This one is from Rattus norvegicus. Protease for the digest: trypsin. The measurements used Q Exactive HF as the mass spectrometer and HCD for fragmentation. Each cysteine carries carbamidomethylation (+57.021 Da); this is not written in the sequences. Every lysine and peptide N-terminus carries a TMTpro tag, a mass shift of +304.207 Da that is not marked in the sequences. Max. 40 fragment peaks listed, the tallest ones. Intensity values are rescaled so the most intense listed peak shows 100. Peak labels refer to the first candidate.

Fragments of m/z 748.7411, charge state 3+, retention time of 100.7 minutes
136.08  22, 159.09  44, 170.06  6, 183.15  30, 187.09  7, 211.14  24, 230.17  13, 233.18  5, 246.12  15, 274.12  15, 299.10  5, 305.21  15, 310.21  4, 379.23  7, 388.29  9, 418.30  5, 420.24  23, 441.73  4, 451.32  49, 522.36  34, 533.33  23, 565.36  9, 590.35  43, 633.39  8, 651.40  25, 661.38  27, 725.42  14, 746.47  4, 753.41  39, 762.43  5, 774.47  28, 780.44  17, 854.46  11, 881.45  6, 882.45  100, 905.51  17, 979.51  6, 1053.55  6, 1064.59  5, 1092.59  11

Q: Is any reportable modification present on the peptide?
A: No.

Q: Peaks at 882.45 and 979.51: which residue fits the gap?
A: The difference is 97.06, which corresponds to proline (P), residue mass 97.05.

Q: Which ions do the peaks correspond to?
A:
451.32 y1 +K
522.36 y2 +A
651.40 y3 +E
780.44 y4 +E
1053.55 y6 +SW
420.24 b1 +D
533.33 b2 +L
590.35 b3 +G
753.41 b4 +Y
882.45 b5 +E
979.51 b6 +P
1092.59 b7 +L
633.39 y3-H2O
762.43 y4-H2O
725.42 a4
854.46 a5
1064.59 a7
183.15 int. PL-CO
211.14 int. PL
246.12 int. SW-CO
274.12 int. SW
310.21 int. PLV
136.08 imm(Y)
159.09 imm(W)
305.21 whole tag

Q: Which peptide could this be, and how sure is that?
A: DLGYEPLVSWEEAK (99%)

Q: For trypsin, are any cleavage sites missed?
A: It has none.

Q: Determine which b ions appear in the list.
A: b1, b2, b3, b4, b5, b6 and b7.